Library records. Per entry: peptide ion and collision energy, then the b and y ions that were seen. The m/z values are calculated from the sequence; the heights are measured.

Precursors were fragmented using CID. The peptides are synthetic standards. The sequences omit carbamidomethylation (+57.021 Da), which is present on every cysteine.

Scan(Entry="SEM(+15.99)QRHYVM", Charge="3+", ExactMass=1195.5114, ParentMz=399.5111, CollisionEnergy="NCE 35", mz_array=[150.058, 217.082, 249.127, 275.128, 324.642, 353.179, 364.117, 393.172, 417.208, 474.703, 490.726, 492.176, 524.237, 549.249, 555.247, 648.277, 705.350, 785.336, 833.409, 948.399], intensity_array=[196, 66, 130, 6, 15, 33, 86, 115, 33, 407, 391, 76, 999, 7, 164, 9, 1, 9, 1, 1], ann=["y1", "b2", "y2", "y4(2+)", "b5(2+)", "y5(2+)", "b3", "b6(2+)", "y6(2+)", "b7(2+)", "y7(2+)", "b4", "b8(2+)", "y4", "y8(2+)", "b5", "y5", "b6", "y6", "b7"])

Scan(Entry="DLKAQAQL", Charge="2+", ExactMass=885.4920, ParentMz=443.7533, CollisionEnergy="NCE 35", mz_array=[132.102, 229.118, 260.160, 278.658, 314.177, 329.698, 331.198, 357.213, 378.206, 386.240, 428.250, 459.256, 530.293, 556.309, 627.346, 658.388, 755.405, 771.472], intensity_array=[79, 271, 98, 4, 121, 9, 234, 114, 999, 16, 63, 31, 159, 372, 256, 501, 573, 1], ann=["y1", "b2", "y2", "b5(2+)", "b6(2+)", "y6(2+)", "y3", "b3", "b7(2+)", "y7(2+)", "b4", "y4", "y5", "b5", "b6", "y6", "b7", "y7"])

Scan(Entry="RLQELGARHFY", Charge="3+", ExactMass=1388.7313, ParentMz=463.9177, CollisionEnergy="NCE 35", mz_array=[182.081, 199.629, 264.150, 270.192, 329.150, 347.177, 349.203, 375.688, 384.722, 398.251, 432.230, 496.751, 527.294, 531.302, 560.780, 604.836, 617.322, 622.310, 640.378, 693.347, 697.399, 750.368, 768.436, 863.452, 924.537, 1061.596, 1120.553], intensity_array=[67, 3, 7, 15, 155, 8, 6, 40, 1, 46, 179, 4, 285, 999, 4, 427, 8, 15, 22, 17, 11, 112, 9, 9, 13, 1, 1], ann=["y1", "b3(2+)", "b4(2+)", "b2", "y2", "y5(2+)", "b6(2+)", "y6(2+)", "b7(2+)", "b3", "y7(2+)", "y8(2+)", "b4", "b9(2+)", "y9(2+)", "b10(2+)", "y10(2+)", "y4", "b5", "y5", "b6", "y6", "b7", "y7", "b8", "b9", "y9"])

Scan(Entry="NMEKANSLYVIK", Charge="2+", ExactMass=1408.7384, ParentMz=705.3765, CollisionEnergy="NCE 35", mz_array=[246.091, 260.197, 359.265, 375.133, 388.174, 454.266, 503.228, 518.313, 522.329, 526.247, 574.265, 575.782, 582.835, 632.324, 635.413, 648.355, 688.308, 722.445, 775.340, 836.488, 888.424, 907.525, 1035.620, 1051.488, 1150.556, 1164.662, 1263.640, 1295.703], intensity_array=[95, 78, 99, 210, 28, 21, 79, 115, 137, 195, 245, 175, 243, 134, 80, 227, 999, 55, 22, 254, 82, 438, 288, 166, 306, 152, 211, 7], ann=["b2", "y2", "y3", "b3", "b7(2+)", "y8(2+)", "b4", "y9(2+)", "y4", "b9(2+)", "b5", "b10(2+)", "y10(2+)", "b11(2+)", "y5", "y11(2+)", "b6", "y6", "b7", "y7", "b8", "y8", "y9", "b9", "b10", "y10", "b11", "y11"])

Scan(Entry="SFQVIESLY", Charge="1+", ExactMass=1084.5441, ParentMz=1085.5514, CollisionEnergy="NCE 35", mz_array=[363.166, 382.197, 462.235, 575.319, 624.324, 704.361, 723.392, 791.393, 851.451, 904.477], intensity_array=[31, 10, 53, 96, 35, 189, 26, 274, 44, 999], ann=["b3", "y3", "b4", "b5", "y5", "b6", "y6", "b7", "y7", "b8"])

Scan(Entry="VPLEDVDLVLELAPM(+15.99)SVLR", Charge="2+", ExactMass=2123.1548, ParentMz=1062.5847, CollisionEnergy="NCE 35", mz_array=[387.271, 439.255, 474.303, 516.281, 554.282, 621.339, 622.358, 653.350, 718.392, 736.413, 768.377, 789.429, 843.461, 881.461, 902.513, 907.982, 964.524, 980.530, 1013.050, 1031.555, 1093.614, 1144.639, 1222.656, 1243.708, 1335.741, 1356.792, 1406.778, 1471.819, 1503.830, 1570.887, 1650.866, 1685.914, 1737.898, 1928.041, 1950.050], intensity_array=[14, 11, 41, 8, 94, 28, 29, 68, 999, 32, 115, 685, 40, 244, 308, 31, 58, 286, 28, 798, 82, 298, 132, 153, 179, 64, 369, 71, 10, 16, 5, 11, 16, 4, 7], ann=["y3", "b4", "y4", "y9(2+)", "b5", "y5", "y11(2+)", "b6", "y6", "y13(2+)", "b7", "y7", "y15(2+)", "b8", "y8", "y16(2+)", "y17(2+)", "b9", "y18(2+)", "y9", "b10", "y10", "b11", "y11", "b12", "y12", "b13", "y13", "b14", "y14", "b15", "y15", "b16", "y17", "b18"])

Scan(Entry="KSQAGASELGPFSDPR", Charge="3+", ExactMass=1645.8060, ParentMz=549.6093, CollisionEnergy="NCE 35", mz_array=[175.119, 194.103, 208.119, 216.134, 272.148, 272.172, 311.153, 315.664, 344.193, 359.680, 380.185, 387.199, 388.190, 415.230, 436.727, 444.732, 465.238, 472.251, 474.231, 509.254, 513.764, 543.289, 587.299, 588.288, 616.799, 621.299, 630.815, 652.318, 688.328, 718.352, 759.363, 775.373, 872.447, 888.457, 929.469, 1017.500, 1104.532], intensity_array=[18, 2, 1, 5, 578, 578, 4, 1, 8, 295, 16, 47, 138, 50, 71, 63, 194, 22, 50, 9, 36, 36, 55, 11, 10, 48, 75, 14, 999, 290, 95, 172, 135, 15, 236, 1, 1], ann=["y1", "y3(2+)", "b4(2+)", "b2", "b6(2+)", "y2", "y5(2+)", "b7(2+)", "b3", "y6(2+)", "b8(2+)", "y3", "y7(2+)", "b4", "b9(2+)", "y8(2+)", "b10(2+)", "b5", "y4", "y9(2+)", "b11(2+)", "b6", "b12(2+)", "y11(2+)", "y12(2+)", "y5", "b13(2+)", "y13(2+)", "b14(2+)", "y6", "b8", "y7", "b9", "y8", "b10", "y9", "y10"])

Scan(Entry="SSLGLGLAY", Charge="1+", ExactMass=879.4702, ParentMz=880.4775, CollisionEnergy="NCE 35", mz_array=[253.118, 288.155, 345.177, 366.202, 423.224, 458.261, 515.282, 536.308, 593.329, 628.366, 699.404, 706.413, 793.445], intensity_array=[6, 1, 8, 9, 59, 77, 74, 56, 356, 526, 999, 212, 3], ann=["y2", "b3", "b4", "y3", "y4", "b5", "b6", "y5", "y6", "b7", "b8", "y7", "y8"])

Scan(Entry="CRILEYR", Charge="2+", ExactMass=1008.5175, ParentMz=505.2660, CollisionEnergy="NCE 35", mz_array=[175.119, 272.157, 317.139, 338.182, 347.200, 425.251, 430.223, 467.225, 543.307, 580.309, 672.350, 693.393, 835.413], intensity_array=[40, 3, 27, 979, 1, 7, 12, 18, 68, 40, 999, 80, 77], ann=["y1", "b4(2+)", "b2", "y2", "y5(2+)", "y6(2+)", "b3", "y3", "b4", "y4", "b5", "y5", "b6"])

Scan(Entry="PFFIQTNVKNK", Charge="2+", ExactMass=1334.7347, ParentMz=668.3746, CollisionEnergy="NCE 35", mz_array=[245.128, 261.156, 352.208, 389.251, 392.197, 416.238, 488.319, 505.281, 538.300, 546.314, 595.322, 602.362, 619.848, 633.340, 703.410, 734.387, 831.468, 848.430, 944.552, 947.499, 1075.594, 1091.621, 1189.636, 1238.689], intensity_array=[290, 232, 52, 194, 439, 100, 172, 384, 213, 999, 534, 326, 445, 345, 324, 55, 583, 50, 362, 523, 596, 513, 666, 24], ann=["b2", "y2", "y6(2+)", "y3", "b3", "y7(2+)", "y4", "b4", "b9(2+)", "y9(2+)", "b10(2+)", "y5", "y10(2+)", "b5", "y6", "b6", "y7", "b7", "y8", "b8", "b9", "y9", "b10", "y10"])

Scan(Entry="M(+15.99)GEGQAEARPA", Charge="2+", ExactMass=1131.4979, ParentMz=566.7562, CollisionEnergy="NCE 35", mz_array=[187.108, 205.064, 272.148, 334.107, 343.209, 391.128, 414.246, 464.728, 493.239, 519.187, 522.232, 543.289, 590.224, 614.326, 719.266, 742.384, 790.304, 799.406, 928.448, 946.405, 985.470], intensity_array=[341, 99, 2, 236, 286, 45, 536, 37, 11, 182, 99, 443, 110, 597, 197, 157, 122, 695, 126, 999, 33], ann=["y2", "b2", "y5(2+)", "b3", "y3", "b4", "y4", "y9(2+)", "y10(2+)", "b5", "b10(2+)", "y5", "b6", "y6", "b7", "y7", "b8", "y8", "y9", "b9", "y10"])

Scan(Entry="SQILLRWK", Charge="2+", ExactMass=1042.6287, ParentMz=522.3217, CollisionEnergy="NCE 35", mz_array=[147.113, 216.098, 329.182, 333.192, 356.229, 358.234, 414.776, 442.266, 449.269, 478.806, 489.293, 555.350, 602.377, 711.451, 715.461, 828.545, 897.531, 956.604], intensity_array=[1, 713, 367, 134, 10, 17, 325, 109, 14, 50, 342, 36, 561, 258, 999, 854, 160, 1], ann=["y1", "b2", "b3", "y2", "b6(2+)", "y5(2+)", "y6(2+)", "b4", "b7(2+)", "y7(2+)", "y3", "b5", "y4", "b6", "y5", "y6", "b7", "y7"])